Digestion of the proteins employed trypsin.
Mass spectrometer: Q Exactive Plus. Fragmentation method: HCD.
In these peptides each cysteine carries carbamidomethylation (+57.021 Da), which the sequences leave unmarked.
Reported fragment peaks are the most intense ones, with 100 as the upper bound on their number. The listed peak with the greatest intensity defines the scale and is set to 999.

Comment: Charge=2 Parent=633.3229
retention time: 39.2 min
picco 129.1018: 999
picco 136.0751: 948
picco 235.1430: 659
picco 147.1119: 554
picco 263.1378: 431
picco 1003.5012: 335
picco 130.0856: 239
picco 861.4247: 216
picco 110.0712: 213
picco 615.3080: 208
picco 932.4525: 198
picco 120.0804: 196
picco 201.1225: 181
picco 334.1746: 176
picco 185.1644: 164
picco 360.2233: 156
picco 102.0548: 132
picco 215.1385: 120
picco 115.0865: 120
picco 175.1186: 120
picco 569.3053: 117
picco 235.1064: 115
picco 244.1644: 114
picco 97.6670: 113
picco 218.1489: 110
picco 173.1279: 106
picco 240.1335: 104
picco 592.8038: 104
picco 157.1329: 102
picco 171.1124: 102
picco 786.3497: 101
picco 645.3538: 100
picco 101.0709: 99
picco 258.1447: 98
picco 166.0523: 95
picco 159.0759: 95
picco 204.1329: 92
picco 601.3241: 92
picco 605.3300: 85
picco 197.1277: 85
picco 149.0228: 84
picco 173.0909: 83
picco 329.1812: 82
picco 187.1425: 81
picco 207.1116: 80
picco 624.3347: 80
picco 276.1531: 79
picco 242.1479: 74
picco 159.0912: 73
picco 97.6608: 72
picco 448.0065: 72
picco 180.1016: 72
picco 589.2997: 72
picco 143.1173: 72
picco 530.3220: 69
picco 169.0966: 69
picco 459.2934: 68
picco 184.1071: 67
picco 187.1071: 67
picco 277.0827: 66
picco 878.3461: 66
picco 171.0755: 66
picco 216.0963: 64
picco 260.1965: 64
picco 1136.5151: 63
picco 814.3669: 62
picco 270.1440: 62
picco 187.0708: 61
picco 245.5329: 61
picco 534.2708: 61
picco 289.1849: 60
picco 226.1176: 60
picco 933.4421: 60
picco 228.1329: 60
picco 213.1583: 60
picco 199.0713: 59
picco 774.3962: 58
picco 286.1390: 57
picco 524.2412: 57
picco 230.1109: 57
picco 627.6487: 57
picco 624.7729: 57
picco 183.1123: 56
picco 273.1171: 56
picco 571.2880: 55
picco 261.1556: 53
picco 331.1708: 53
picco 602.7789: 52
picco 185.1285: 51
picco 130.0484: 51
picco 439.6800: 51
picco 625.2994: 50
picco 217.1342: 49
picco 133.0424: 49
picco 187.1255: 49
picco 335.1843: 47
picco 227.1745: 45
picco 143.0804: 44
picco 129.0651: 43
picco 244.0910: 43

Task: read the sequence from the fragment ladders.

In neutral form, the 2+ precursor at m/z 633.3229 has a mass of 1264.631 Da.

Take water plus a proton (19.018) as the start and read the y series from the C-terminus:
y1 147.1119: +128.0941 = K
y2 218.1489: +71.0370 = A
y3 289.1849: +71.0360 = A
y4 360.2233: +71.0384 = A
y5 459.2934: +99.0701 = V
y6 530.3220: +71.0286 = A
y7 645.3538: +115.0318 = D
y8 774.3962: +129.0424 = E
y9 861.4247: +87.0285 = S
y11 1003.5012: +142.0765 = a mass that would fit A + A
Subtracting the last y ion from MH+: 262.14 = a gap that could be V + Y

b fragments, read from the N-terminus, starting with one proton (1.007):
b2 263.1378: +262.1305 = a gap that could be V + Y
b3 334.1746: +71.0368 = A

From b 334.1746, y 861.4247 and the neutral mass: 71.05 = A

The steps fix <262.1305>AASEDAVAAAK, where a mass stands for residues that they leave open.

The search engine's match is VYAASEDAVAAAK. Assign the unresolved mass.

262.1305 = VY (calculated 262.132)
Peptide mass: 1264.630 Da (calculated).

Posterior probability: 0.99
Interpreted peaks:
- y1-H2O, 129.1018
- Y immonium, 136.0751
- a2, 235.1430
- y1, 147.1119
- b2, 263.1378
- y11, 1003.5012
- y1-NH3, 130.0856
- y9, 861.4247
- y2-NH3, 201.1225
- b3, 334.1746
- y4, 360.2233
- E immonium, 102.0548
- y2, 218.1489
- y7, 645.3538
- int AVA, 242.1479
- y6, 530.3220
- y5, 459.2934
- y3, 289.1849
- y8, 774.3962
- int DAV, 286.1390
- int AAS, 230.1109